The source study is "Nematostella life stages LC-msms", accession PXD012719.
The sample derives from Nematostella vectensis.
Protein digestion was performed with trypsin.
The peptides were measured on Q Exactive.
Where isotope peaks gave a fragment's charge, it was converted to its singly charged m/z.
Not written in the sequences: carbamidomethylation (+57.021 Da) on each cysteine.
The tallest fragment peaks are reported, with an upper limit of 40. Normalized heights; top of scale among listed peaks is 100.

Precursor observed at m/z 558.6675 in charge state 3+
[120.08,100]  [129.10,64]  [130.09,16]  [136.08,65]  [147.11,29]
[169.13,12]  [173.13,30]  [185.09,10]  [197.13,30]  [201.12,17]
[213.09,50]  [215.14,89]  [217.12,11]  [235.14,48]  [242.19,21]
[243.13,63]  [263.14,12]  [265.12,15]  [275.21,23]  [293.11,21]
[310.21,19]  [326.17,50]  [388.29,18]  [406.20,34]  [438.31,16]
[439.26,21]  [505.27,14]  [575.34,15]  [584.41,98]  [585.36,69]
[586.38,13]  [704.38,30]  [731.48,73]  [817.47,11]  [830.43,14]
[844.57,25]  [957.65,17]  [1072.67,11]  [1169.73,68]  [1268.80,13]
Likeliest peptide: LEYVPDLLFPVLKK [near certain]
Chemical formula: C83H132N16O20; Precursor mass error: +0.2 ppm; Intensity explained: 91%; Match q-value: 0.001; Protein's organism: Nematostella vectensis; Precursor neutral mass: 1672.981 Da; Peptide ends: one end was not made by the enzyme
What each peak is:
[120.08,100][imm(F)]  [129.10,64][y1-H2O]  [130.09,16][y1-NH3]  [136.08,65][imm(Y)]  [147.11,29][y1]
[169.13,12][internal VP-CO]  [173.13,30][none]  [185.09,10][internal PD-CO]  [197.13,30][internal VP]  [201.12,17][none]
[213.09,50][internal PD]  [215.14,89][a2]  [217.12,11][none]  [235.14,48][internal YV-CO]  [242.19,21][internal LK]
[243.13,63][b2]  [263.14,12][internal YV]  [265.12,15][internal EY-CO]  [275.21,23][y2]  [293.11,21][internal EY]
[310.21,19][internal PVL]  [326.17,50][internal PDL]  [388.29,18][y3]  [406.20,34][b3]  [438.31,16][internal PVLK]
[439.26,21][internal PDLL]  [505.27,14][b4]  [575.34,15][none]  [584.41,98][y5]  [585.36,69][y10 2+]
[586.38,13][none]  [704.38,30][none]  [731.48,73][y6]  [817.47,11][none]  [830.43,14][b7]
[844.57,25][y7]  [957.65,17][y8]  [1072.67,11][y9]  [1169.73,68][y10]  [1268.80,13][y11]